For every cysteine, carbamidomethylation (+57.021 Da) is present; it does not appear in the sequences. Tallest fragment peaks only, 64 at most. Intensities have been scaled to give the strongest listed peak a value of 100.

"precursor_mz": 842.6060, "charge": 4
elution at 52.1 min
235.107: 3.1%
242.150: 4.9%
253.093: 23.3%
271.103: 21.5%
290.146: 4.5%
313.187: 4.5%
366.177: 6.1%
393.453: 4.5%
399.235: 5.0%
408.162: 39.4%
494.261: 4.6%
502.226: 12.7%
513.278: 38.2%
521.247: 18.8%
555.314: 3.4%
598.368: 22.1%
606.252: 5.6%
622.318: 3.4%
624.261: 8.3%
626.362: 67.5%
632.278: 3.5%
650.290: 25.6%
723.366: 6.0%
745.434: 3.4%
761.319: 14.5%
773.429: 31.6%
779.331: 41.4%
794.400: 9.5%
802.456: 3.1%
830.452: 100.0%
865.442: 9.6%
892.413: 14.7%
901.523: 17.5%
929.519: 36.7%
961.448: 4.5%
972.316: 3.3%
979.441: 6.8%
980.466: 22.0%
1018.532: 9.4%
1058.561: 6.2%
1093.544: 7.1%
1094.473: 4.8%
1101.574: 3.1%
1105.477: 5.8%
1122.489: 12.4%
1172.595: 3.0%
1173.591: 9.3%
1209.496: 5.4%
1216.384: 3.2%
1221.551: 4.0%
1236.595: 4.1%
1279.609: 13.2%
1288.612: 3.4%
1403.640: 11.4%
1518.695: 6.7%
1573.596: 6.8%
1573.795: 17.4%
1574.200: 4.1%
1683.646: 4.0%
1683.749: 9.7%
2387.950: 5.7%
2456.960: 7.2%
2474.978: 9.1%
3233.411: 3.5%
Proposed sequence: RIENIFGVEDDDSGHDTEEDDSLEEIHDH [very strong, 99%]
Calculated mass: 3366.4032 Da; Matched intensity: 70%; Cleavages seen: 20 of 28; Protein: HATPase_c domain-containing protein (A0A5K4FAB9); Taxon: Schistosoma mansoni; Measured neutral mass: 3366.395 Da; Order not fixed by the main ion series: R1-E3, S13-H15, D16-E19, D28-H29
Interpreted peaks: 271.103 y2; 408.162 y3; 521.247 y4; 650.290 y5; 779.331 y6; 892.413 y7; 979.441 y8; 1094.473 y9; 1209.496 y10; 1683.646 y14; 399.235 b3; 513.278 b4; 626.362 b5; 773.429 b6; 830.452 b7; 929.519 b8; 1058.561 b9; 1173.591 b10; 1288.612 b11; 1403.640 b12; 253.093 y2-H2O; 632.278 y5-H2O; 761.319 y6-H2O; 598.368 a5; 745.434 a6; 802.456 a7; 901.523 a8; 366.177 IHD internal

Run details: Species of origin: Schistosoma mansoni. Experimental condition: material: esophageal fragment; time: adult, 45 days after mouse infection. Digest: trypsin.